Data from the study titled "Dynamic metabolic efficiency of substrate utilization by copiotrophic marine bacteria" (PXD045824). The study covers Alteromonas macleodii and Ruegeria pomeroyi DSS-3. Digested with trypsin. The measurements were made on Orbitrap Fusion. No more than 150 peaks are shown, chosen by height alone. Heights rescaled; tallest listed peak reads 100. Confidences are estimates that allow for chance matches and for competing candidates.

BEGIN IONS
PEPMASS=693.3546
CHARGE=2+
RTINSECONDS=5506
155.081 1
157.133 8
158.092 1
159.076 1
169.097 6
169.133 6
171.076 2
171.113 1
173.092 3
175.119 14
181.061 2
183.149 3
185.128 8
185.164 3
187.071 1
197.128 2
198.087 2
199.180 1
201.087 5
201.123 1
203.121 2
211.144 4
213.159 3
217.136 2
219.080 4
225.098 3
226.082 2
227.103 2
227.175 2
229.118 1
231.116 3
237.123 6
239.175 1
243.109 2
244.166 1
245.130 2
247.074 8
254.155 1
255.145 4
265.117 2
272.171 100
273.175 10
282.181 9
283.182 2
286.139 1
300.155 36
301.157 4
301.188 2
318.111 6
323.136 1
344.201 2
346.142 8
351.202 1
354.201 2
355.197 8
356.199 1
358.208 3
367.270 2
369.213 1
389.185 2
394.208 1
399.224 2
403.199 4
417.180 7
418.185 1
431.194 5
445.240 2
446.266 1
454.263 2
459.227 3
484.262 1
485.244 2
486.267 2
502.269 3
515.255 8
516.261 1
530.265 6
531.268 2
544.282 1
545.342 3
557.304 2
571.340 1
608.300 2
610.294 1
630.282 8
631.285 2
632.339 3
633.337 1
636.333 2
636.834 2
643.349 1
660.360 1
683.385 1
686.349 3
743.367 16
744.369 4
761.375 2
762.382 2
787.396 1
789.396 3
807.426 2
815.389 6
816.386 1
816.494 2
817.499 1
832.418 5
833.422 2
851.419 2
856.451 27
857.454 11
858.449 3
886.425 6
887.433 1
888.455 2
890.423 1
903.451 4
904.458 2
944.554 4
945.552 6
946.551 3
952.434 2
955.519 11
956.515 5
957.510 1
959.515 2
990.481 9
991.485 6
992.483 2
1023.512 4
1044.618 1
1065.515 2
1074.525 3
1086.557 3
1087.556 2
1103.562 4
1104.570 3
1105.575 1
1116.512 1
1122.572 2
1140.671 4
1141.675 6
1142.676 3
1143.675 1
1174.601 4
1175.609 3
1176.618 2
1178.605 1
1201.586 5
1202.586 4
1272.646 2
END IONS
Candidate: LADMVILDQDPR 99%
Modifications: none; Molecular formula: C59H100N16O20S; Cleavages seen: 9 of 11; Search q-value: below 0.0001; Source protein: Amidohydrolase domain protein (SPOA0316, Q5LKR5); Location: 515-526; Observed mass: 1384.695 Da; Residues whose order the peaks leave open: L1-A2, Q9-D10
Assignments:
175.119: y1
272.171: y2
515.255: y4
630.282: y5
743.367: y6
856.451: y7
955.519: y8
1086.557: y9
1201.586: y10
185.128: b2
300.155: b3
431.194: b4
530.265: b5
643.349: b6
158.092: y1-17
255.145: y2-17
157.133: a2
403.199: a4
502.269: a5
159.076: int. AD-28
185.164: int. VI-28
187.071: int. AD
199.180: int. IL-28
201.123: int. LD-28
203.121: int. MV-28
213.159: int. VI
219.080: int. DM-28
227.175: int. IL
229.118: int. LD
231.116: int. MV
247.074: int. DM
318.111: int. ADM
344.201: int. MVI
346.142: int. DMV
417.180: int. ADMV
459.227: int. DMVI
273.175: y2 M+1
301.157: b3 M+1
418.185: int. ADMV M+1
516.261: y4 M+1
531.268: b5 M+1
631.285: y5 M+1
744.369: y6 M+1
857.454: y7 M+1
956.515: y8 M+1
1087.556: y9 M+1
1202.586: y10 M+1
Another precursor seems to contribute: IRSEAEEAVSSGAGHLLLTDQYSGPGK [z=4] - y3 301.188, y4 358.208, y5 445.240, b4 486.267, b5 557.304, y6 608.300, b6 686.349, b7 815.389, b8 886.425, y9 952.434, y10 1065.515, y11 1178.605